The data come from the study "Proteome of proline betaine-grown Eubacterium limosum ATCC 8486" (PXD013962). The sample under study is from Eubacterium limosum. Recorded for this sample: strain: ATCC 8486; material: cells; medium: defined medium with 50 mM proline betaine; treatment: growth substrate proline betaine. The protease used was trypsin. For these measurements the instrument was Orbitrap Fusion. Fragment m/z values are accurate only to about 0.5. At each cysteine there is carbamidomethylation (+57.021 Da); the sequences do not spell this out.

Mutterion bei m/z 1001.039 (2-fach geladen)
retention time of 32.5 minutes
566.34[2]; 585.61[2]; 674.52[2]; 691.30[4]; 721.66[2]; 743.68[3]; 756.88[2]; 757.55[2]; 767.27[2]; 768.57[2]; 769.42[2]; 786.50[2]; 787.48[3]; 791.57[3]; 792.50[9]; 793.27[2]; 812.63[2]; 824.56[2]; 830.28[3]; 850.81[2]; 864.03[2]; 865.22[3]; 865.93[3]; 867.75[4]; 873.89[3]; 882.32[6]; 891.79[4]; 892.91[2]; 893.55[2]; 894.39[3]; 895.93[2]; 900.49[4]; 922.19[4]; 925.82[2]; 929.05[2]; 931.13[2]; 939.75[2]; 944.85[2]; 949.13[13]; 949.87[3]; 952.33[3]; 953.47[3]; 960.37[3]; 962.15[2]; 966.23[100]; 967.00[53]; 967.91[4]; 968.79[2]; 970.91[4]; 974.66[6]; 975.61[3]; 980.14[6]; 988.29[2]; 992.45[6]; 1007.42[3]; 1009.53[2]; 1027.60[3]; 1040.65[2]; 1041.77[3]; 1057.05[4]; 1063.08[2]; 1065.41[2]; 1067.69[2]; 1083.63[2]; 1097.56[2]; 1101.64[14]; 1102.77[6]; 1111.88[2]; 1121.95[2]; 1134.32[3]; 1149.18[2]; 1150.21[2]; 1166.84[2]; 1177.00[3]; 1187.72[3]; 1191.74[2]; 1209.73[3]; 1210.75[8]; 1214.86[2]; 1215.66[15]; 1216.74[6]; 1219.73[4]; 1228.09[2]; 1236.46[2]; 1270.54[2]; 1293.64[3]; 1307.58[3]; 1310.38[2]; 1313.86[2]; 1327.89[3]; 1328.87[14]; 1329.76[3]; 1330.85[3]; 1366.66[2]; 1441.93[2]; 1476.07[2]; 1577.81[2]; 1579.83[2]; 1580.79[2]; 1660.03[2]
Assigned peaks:
691.30 → y7
792.50 → y8 +T
1101.64 → y11 +PIV
1215.66 → y12 +N
1328.87 → y13 +I
1441.93 → y14 +I
900.49 → b9
1209.73 → b12 +PIV
1083.63 → y11-H2O
768.57 → b8-H2O
1191.74 → b12-H2O
1293.64 → b13-NH3
1102.77 → y11 iso1
1216.74 → y12 iso1
1329.76 → y13 iso1
Candidate: SALAGCIINPIVTSDASIAK
Confidence: 99%
Elemental formula: C86H149N23O29S
Intensity explained: 19%
Cleavages seen: 6 of 19
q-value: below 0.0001
Measured neutral mass: 2000.063 Da
Order not fixed by the main ion series: S1-C6, P10-V12, S14-K20